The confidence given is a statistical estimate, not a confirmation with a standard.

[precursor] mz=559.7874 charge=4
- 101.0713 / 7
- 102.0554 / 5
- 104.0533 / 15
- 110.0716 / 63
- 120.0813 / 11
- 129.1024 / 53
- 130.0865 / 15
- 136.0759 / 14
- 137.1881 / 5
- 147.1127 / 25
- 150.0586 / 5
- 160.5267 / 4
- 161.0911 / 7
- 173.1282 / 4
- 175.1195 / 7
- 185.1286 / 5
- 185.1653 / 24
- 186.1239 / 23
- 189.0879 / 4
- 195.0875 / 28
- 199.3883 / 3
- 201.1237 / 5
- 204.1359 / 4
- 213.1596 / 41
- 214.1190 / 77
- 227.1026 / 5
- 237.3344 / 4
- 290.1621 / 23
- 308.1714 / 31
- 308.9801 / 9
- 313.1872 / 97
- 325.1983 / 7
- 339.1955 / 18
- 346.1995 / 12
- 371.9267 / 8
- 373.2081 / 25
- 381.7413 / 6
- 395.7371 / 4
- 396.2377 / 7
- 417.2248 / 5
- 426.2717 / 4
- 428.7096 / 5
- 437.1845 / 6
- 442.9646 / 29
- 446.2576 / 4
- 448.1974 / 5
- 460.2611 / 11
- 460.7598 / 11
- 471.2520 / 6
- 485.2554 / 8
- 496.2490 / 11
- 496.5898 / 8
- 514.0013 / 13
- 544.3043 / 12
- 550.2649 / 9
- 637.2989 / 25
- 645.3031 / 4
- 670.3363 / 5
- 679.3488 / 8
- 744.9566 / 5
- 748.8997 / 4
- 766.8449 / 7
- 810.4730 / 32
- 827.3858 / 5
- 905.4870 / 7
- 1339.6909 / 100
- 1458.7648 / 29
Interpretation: RKAPSHLEPAHDFISGSQMK
Confidence: 0.90
Close rivals: none found
Monoisotopic mass: 2235.1219 Da | Precursor mass error: -0.6 ppm | Explained intensity: 36% | Backbone bonds with an ion: 9 of 19 | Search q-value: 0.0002 | Organism: Bacillus subtilis | Neutral mass: 2235.120 Da
Peak identities: 101.0713 -> Imm-Q; 102.0554 -> Imm-E; 104.0533 -> Imm-M; 110.0716 -> Imm-H; 120.0813 -> Imm-F; 129.1024 -> y1-H2O; 130.0865 -> y1-NH3; 147.1127 -> y1; 339.1955 -> b6 2+; 395.7371 -> b7 2+; 460.2611 -> b8 2+; 460.7598 -> b8 2+ iso1; 496.2490 -> b13 3+; 544.3043 -> b10 2+; 550.2649 -> y5; 637.2989 -> y6; 1339.6909 -> b12

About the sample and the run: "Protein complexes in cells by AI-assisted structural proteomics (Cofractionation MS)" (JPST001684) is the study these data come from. This sample is of Bacillus subtilis subsp. subtilis str. 168 origin. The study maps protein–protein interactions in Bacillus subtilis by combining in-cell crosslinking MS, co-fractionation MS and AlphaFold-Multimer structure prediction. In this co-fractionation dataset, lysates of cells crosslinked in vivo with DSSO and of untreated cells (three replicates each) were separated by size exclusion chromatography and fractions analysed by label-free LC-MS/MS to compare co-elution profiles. Sample conditions: strain: 168. Proteins were subjected to digestion with trypsin. The mass spectrometer was Q Exactive.